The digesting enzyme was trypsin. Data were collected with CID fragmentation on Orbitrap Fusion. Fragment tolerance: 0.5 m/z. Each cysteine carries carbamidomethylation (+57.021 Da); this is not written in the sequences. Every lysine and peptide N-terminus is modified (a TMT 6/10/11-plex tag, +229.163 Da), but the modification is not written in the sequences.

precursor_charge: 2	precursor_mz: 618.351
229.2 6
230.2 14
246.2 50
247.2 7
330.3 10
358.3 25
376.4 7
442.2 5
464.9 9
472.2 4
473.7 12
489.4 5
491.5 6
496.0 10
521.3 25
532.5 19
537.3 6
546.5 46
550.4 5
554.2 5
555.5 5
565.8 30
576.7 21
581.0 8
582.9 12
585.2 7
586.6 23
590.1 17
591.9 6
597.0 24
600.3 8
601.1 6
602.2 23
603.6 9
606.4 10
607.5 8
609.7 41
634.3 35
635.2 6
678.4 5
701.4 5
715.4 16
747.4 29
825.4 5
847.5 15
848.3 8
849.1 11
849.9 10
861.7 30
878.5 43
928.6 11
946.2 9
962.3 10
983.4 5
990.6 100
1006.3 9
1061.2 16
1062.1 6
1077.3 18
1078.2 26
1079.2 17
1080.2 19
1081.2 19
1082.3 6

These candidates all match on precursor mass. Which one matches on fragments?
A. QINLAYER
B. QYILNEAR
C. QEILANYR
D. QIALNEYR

(B)

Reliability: 99%
Identified fragments: 229.2 y2-NH3; 246.2 y2; 330.3 a1; 358.3 b1; 472.2 y4-NH3; 489.4 y4; 521.3 b2; 585.2 y5-NH3; 602.2 y5; 606.4 a3; 609.7 prec-H2O^2; 634.3 b3; 635.2 b3 iso1; 715.4 y6; 747.4 b4; 861.7 b5; 878.5 y7; 990.6 b6